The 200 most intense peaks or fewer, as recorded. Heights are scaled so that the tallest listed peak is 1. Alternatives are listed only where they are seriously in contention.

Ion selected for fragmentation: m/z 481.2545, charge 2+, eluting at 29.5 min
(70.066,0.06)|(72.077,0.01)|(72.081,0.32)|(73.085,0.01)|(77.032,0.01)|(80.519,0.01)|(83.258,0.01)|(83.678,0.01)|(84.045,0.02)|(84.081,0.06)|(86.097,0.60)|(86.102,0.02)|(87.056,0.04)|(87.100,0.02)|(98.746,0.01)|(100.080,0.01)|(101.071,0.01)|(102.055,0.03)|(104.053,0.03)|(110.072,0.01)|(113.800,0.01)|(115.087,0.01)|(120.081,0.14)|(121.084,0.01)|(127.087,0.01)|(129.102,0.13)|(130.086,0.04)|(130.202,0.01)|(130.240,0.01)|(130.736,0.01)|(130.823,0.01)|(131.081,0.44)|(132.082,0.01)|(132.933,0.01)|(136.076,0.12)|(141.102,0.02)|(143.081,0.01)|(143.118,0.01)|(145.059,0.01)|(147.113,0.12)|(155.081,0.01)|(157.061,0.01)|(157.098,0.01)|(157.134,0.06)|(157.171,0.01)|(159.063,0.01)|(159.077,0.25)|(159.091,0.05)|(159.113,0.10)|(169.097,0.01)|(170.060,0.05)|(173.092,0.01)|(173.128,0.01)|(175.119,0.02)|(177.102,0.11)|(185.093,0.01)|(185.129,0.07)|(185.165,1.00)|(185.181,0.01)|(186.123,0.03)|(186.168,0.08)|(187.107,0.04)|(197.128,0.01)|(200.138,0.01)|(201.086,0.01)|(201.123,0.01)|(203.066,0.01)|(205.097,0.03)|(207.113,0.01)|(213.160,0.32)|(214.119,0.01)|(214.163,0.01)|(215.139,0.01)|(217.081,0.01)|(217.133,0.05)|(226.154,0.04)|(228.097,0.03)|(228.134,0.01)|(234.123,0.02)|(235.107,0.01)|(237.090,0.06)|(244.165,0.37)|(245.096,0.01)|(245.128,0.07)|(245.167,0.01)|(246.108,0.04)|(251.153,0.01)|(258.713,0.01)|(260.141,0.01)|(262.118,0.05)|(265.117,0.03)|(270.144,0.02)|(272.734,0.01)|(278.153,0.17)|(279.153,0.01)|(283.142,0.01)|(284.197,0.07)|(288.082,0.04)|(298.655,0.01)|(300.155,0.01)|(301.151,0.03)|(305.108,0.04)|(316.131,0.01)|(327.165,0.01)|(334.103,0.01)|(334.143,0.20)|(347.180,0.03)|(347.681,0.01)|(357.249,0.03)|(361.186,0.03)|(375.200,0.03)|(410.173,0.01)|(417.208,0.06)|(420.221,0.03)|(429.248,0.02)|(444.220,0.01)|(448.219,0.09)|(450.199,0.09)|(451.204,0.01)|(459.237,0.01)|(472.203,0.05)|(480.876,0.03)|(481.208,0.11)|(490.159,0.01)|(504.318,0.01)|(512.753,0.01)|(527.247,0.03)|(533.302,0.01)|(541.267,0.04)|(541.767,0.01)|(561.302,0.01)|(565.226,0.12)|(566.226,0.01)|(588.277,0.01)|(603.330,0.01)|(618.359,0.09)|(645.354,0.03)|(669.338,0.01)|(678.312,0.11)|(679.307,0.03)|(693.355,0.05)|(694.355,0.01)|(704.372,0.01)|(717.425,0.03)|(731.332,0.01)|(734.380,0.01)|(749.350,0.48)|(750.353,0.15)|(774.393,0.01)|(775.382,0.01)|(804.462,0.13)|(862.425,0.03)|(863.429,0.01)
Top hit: VIALDGDMK, very strong, 99%
Mods: none | Elemental formula: C41H72N10O14S | Matched intensity: 50% | Bond coverage: 7 of 8 | Source protein: transketolase (PSYICH_LOCUS4261, A0A9P0CRY4) | Taxon: Psylliodes chrysocephalus | Precursor neutral mass: 960.494 Da | Residues whose order the peaks leave open: G6-D7
Assigned peaks: Imm-V 72.081, Imm-V 13C 73.085, Imm-K-NH3 84.081, Imm-L/I 86.097, Imm-L/I 13C 87.100, Imm-M 104.053, y1-H2O 129.102, y1-NH3 130.086, y1 147.113, int. IA-CO 157.134, int. IA 185.129, a2 185.165, a2 13C 186.168, b2 213.160, b2 13C 214.163, y2-H2O 260.141, y2 278.153, y2 13C 279.153, b3 284.197, int. DGD 288.082, int. ALD 300.155, y4 450.199, y4 13C 451.204, y5 565.226, y5 13C 566.226, y6 678.312, y7-H2O 731.332, y7 749.350, y7 13C 750.353, y8 862.425, y8 13C 863.429

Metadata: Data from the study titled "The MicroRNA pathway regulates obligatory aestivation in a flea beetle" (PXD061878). Sampled organism(s): Psylliodes chrysocephalus. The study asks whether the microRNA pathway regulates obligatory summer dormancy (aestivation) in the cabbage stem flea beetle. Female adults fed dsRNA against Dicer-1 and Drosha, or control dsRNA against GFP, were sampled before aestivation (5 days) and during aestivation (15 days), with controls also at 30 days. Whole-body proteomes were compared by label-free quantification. The peptides come from proteins digested with trypsin. The fragmentation method was HCD, and the measurements were made on Q Exactive.